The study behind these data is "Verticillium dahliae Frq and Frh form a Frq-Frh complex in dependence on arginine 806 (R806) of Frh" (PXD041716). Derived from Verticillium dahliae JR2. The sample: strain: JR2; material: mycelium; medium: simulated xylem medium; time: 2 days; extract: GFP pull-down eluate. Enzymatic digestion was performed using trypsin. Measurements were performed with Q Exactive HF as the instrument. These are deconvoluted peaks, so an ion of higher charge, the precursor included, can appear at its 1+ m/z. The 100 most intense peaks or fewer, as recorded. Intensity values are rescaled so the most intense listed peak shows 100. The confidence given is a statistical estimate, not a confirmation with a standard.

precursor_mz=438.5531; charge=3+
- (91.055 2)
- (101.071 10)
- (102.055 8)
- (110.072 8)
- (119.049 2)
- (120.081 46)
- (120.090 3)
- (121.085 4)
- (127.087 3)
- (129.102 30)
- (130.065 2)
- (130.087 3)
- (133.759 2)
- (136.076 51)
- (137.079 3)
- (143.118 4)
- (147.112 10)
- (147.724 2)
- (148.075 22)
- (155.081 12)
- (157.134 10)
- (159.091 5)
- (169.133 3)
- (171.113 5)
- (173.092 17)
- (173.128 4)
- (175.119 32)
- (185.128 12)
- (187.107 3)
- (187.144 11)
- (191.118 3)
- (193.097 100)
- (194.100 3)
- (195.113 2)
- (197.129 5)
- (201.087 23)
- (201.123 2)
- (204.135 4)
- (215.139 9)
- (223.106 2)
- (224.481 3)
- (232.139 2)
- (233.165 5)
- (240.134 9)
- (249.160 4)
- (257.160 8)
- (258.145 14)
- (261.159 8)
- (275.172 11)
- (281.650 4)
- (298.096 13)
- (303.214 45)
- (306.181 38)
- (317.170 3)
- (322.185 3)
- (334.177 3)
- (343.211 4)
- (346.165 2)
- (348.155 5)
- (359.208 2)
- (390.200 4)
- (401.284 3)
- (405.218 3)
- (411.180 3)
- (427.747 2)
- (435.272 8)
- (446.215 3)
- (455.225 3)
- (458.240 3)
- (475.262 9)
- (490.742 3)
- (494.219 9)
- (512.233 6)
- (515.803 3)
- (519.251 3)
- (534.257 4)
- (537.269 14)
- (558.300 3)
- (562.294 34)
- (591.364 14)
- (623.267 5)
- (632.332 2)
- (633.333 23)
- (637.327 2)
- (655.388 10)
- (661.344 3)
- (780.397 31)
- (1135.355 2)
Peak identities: {"102.055": "imm E", "120.081": "imm F", "121.085": "imm F isotope", "136.076": "imm Y", "137.079": "imm Y isotope", "157.134": "int LA-CO", "173.092": "int AE-CO", "175.119": "y1", "185.128": "int LA", "193.097": "a1", "194.100": "a1 isotope", "201.087": "int AE", "281.650": "y5++", "303.214": "y2", "306.181": "a2", "317.170": "y6++", "334.177": "b2", "348.155": "int AEF", "405.218": "b3", "446.215": "y8-H2O++", "455.225": "y8++", "458.240": "y4-NH3", "475.262": "y4", "490.742": "y9++", "534.257": "b4", "562.294": "y5", "633.333": "y6", "780.397": "y7"}
Best hit: (+57.02)-YLAEFASGDKR, 75%
Neutral mass: 1312.637 Da